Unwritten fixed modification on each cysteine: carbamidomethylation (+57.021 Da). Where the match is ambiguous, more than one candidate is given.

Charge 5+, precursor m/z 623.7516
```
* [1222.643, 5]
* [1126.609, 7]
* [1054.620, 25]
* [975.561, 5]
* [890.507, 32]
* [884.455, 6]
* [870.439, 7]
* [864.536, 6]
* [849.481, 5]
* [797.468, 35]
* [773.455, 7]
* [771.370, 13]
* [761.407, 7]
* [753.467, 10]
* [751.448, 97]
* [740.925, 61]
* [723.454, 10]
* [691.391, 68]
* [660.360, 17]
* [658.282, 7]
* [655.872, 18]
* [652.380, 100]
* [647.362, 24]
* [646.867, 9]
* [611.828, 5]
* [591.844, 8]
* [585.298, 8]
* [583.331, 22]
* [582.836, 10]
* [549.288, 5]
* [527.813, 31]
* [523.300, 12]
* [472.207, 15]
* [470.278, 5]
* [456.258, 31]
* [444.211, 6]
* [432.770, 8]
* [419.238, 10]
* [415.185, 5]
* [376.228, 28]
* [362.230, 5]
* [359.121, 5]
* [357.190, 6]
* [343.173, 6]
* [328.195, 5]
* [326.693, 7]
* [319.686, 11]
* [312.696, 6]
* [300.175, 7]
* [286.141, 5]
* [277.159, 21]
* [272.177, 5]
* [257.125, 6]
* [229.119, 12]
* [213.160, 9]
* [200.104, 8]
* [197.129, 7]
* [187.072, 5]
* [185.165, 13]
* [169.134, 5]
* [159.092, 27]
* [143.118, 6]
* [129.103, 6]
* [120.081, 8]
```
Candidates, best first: {"ARDIPVVIDADGLWLVAQQPALIHGYRK": "99%"}
Mods: none
Molecular formula: C143H228N40O38
Source protein: ATP-dependent (S)-NAD(P)H-hydrate dehydratase (NAXD, Q8IW45)
Measured neutral mass: 3113.722 Da
Annotation: 523.300 [y4], 660.360 [y5], 1054.620 [y9], 527.813 [y9++], 591.844 [y10++], 655.872 [y11++], 691.391 [y12++], 740.925 [y13++], 797.468 [y14++], 890.507 [y15++], 975.561 [y17++], 343.173 [b3], 456.258 [b4], 277.159 [b5++], 652.380 [b6], 326.693 [b6++], 751.448 [b7], 376.228 [b7++], 864.536 [b8], 432.770 [b8++], 1222.643 [b12], 611.828 [b12++], 761.407 [b14++], 129.103 [y1-H2O], 583.331 [y10-NH3++], 647.362 [y11-NH3++], 723.454 [a7], 169.134 [internal PV-CO], 185.165 [internal VI-CO], 187.072 [internal DA], 197.129 [internal PV], 200.104 [internal AQ], 213.160 [internal VI], 229.119 [internal DI], 257.125 [internal QQ], 286.141 [internal DGL], 359.121 [internal DADG], 415.185 [internal IDAD], 470.278 [internal GLWL], 159.092 [W immonium]

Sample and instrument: The sample comes from Homo sapiens. The protease used was trypsin. Note that fragmentation was by HCD.